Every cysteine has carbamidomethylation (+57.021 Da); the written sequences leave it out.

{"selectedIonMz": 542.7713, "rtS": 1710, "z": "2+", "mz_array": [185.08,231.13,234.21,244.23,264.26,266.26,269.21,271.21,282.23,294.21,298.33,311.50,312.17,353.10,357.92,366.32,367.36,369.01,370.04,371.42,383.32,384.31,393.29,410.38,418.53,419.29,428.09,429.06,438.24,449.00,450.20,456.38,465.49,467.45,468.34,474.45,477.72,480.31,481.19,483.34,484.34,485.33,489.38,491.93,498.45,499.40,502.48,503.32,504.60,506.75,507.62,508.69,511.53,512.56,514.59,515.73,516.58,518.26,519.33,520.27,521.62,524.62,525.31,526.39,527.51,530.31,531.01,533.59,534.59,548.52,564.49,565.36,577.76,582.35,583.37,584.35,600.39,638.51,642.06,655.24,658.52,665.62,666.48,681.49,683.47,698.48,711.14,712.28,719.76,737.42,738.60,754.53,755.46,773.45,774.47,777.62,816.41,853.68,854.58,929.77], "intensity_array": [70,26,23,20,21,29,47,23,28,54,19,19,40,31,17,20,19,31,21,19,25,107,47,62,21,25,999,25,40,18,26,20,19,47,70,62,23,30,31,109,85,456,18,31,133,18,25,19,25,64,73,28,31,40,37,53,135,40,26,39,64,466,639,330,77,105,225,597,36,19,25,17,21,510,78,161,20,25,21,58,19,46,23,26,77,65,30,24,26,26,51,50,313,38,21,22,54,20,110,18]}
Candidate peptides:
#1 ETVGNVTDNK(+8.01)	high, 99%
Modified residues: a heavy SILAC label on K10 | Theoretical neutral mass: 1083.5288 Da | Precursor error: -0.7 ppm | Matched intensity: 46% | Bond coverage: 7 of 9 | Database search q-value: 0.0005 | Order not fixed by the main ion series: E1-T2, N9-K10
Peak identities: 269.21 y2+, 384.31 y3+, 485.33 y4+, 584.35 y5+, 698.48 y6+, 755.46 y7+, 854.58 y8+, 428.09 y8++, 231.13 b2+, 600.39 b6+, 816.41 b8+, 468.34 y4-NH3+, 737.42 y7-H2O+, 312.17 b3-H2O+, 483.34 b5-H2O+, 582.35 b6-H2O+, 683.47 b7-H2O+, 533.59 precursor-H2O++

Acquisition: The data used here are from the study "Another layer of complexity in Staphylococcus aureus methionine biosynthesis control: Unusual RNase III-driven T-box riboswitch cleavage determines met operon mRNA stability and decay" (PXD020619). Sample from Staphylococcus aureus subsp. aureus str. Newman. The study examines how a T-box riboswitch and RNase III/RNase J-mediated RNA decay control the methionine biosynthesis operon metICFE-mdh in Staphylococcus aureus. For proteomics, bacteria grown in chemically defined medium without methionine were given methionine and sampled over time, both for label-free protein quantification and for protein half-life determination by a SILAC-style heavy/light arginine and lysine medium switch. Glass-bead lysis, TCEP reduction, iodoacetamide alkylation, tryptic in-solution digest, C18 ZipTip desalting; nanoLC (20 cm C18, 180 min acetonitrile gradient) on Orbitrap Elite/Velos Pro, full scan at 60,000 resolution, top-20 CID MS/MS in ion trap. Proteolytic enzyme: trypsin. Fragmentation was carried out by CID. Low-resolution MS/MS; allow 0.5 m/z on fragment masses.